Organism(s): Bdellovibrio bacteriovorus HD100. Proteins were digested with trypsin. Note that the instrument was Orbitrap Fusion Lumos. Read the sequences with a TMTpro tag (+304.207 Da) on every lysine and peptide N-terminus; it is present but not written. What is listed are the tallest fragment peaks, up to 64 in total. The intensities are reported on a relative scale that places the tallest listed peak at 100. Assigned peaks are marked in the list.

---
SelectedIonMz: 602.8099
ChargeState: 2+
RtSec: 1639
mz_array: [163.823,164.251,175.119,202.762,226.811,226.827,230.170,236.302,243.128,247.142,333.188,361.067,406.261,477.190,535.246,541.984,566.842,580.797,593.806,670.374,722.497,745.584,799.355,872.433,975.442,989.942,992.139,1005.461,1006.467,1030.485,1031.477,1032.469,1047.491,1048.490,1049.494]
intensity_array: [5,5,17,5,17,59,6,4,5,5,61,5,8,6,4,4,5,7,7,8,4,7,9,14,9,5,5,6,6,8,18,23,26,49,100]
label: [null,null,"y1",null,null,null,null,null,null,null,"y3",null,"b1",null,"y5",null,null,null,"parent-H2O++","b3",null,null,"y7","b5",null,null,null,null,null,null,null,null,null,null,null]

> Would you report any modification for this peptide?
Modifications to report: none.

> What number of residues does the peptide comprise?
Residue count: 8.

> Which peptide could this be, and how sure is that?
TYTSDSAR
ID confidence: 90%

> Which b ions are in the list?
b1, b3 and b5.

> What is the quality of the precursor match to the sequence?
Using the theoretical m/z of 602.8101, one obtains an error of -0.3 ppm.

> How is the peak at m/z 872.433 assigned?
m/z 872.433 = b5; the first 5 residues (TYTSD), charge 1+.